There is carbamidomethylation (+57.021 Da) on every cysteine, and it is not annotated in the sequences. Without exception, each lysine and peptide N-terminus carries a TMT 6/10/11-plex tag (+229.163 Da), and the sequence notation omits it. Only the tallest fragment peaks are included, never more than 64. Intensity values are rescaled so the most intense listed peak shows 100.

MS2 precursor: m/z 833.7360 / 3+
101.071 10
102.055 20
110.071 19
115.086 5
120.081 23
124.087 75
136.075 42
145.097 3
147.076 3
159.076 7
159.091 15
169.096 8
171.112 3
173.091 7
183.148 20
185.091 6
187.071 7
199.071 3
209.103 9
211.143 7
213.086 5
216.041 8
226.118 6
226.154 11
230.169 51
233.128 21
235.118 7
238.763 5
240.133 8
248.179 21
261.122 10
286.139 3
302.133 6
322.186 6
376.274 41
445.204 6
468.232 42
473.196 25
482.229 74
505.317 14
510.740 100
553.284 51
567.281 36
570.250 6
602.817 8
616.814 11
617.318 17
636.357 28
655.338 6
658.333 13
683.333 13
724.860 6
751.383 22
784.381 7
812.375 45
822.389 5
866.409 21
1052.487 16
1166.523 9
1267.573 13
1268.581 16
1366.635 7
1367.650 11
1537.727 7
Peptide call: Y[+79.9663]PIEHGIITNWDDMEK
Probability correct: 0.99
Modified residues: phosphorylation on Y1 | Chemical formula: C104[13C]8H170N23[15N]2O35PS | Calculated mass: 2498.1959 Da | Share of listed intensity explained: 41% | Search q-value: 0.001 | Precursor neutral mass: 2498.186 Da
Annotated peaks:
101.071 10 ?
102.055 20 imm. E
110.071 19 imm. H
115.086 5 ?
120.081 23 ?
124.087 75 ?
136.075 42 imm. Y
145.097 3 ?
147.076 3 ?
159.076 7 ?
159.091 15 imm. W
169.096 8 ?
171.112 3 ?
173.091 7 ?
183.148 20 ?
185.091 6 ?
187.071 7 ?
199.071 3 ?
209.103 9 ?
211.143 7 ?
213.086 5 ?
216.041 8 imm. Y(ph)
226.118 6 ?
226.154 11 ?
230.169 51 tag ion
233.128 21 ?
235.118 7 ?
238.763 5 ?
240.133 8 ?
248.179 21 ?
261.122 10 ?
286.139 3 ?
302.133 6 ?
322.186 6 ?
376.274 41 y1
445.204 6 a1
468.232 42 ?
473.196 25 b1
482.229 74 ?
505.317 14 y2
510.740 100 ?
553.284 51 ?
567.281 36 ?
570.250 6 b2
602.817 8 ?
616.814 11 b8(2+)
617.318 17 ?
636.357 28 y3
655.338 6 a3
658.333 13 b9-H2O(2+)
683.333 13 b3
724.860 6 ?
751.383 22 y4
784.381 7 a4
812.375 45 b4
822.389 5 ?
866.409 21 y5
1052.487 16 y6
1166.523 9 y7
1267.573 13 y8
1268.581 16 y8 iso1
1366.635 7 ?
1367.650 11 ?
1537.727 7 ?

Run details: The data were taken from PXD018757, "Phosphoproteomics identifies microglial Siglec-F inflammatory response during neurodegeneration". In terms of species, the sample is from Mus musculus. Experimental condition: method: TMT labelled, phosphopeptide enrichment, LC-MS/MS; extract: phosphotyrosine enrichment. The sample was digested using trypsin. Precursors were fragmented using HCD.